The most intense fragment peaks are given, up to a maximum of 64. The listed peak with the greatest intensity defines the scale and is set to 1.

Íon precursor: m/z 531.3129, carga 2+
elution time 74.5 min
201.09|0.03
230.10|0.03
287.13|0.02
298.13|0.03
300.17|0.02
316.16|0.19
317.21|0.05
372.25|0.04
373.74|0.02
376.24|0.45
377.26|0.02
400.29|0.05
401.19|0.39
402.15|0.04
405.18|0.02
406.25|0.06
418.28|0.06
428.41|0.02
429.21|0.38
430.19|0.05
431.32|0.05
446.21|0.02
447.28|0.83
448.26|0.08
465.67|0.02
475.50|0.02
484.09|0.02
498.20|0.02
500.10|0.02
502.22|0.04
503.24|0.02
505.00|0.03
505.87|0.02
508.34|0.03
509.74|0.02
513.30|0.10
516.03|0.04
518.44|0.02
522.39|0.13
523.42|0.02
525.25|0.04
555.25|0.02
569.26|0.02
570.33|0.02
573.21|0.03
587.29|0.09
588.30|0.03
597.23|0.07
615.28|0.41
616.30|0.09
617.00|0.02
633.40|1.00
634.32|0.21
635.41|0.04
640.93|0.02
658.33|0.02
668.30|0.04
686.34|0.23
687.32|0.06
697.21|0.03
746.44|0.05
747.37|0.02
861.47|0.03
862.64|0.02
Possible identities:
1) LSDIWAK(tmt) (0.98)
PTMs: a TMT 6/10/11-plex tag on K7
Elemental formula: C47[13C]4H81N10[15N]O13
Calculated mass: 1060.6120 Da
Precursor mass error: -0.7 ppm
Intensity explained: 72%
Bonds covered: 5 of 6
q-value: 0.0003
Protein: 7-dehydrocholesterol reductase (DHCR7, Q9UBM7)
Position in protein: 82-88
Order taken from the database: L1-S2
Labelled peaks: {"y3": 633.40, "y2": 447.28, "y1": 376.24, "b5": 615.28, "b4": 429.21, "b6": 686.34, "y3 iso1": 634.32, "b3": 316.16, "prec-H2O++": 522.39, "a5": 587.29, "y2 iso1": 448.26, "b5-H2O": 597.23, "b6 iso1": 687.32, "y4": 746.44, "b6-H2O": 668.30, "y5": 861.47, "b2": 201.09, "b3-H2O": 298.13, "y5 iso1": 862.64, "y1 iso1": 377.26, "y4 iso1": 747.37}

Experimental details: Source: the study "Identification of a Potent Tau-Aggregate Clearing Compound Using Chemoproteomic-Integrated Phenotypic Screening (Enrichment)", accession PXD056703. The origin of the sample is Homo sapiens. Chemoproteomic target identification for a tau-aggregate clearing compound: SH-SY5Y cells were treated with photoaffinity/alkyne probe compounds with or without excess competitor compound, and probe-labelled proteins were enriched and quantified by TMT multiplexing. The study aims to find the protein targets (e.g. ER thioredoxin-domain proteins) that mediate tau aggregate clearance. Conditions of this sample: strain: SH-SY5Y; material: cell lysate; extract: streptavidin enrichment of probe-labelled proteins. Proteins were cut into peptides with trypsin. Measured on Orbitrap Fusion Lumos (CID). Expect fragment mass errors of up to 0.5 m/z.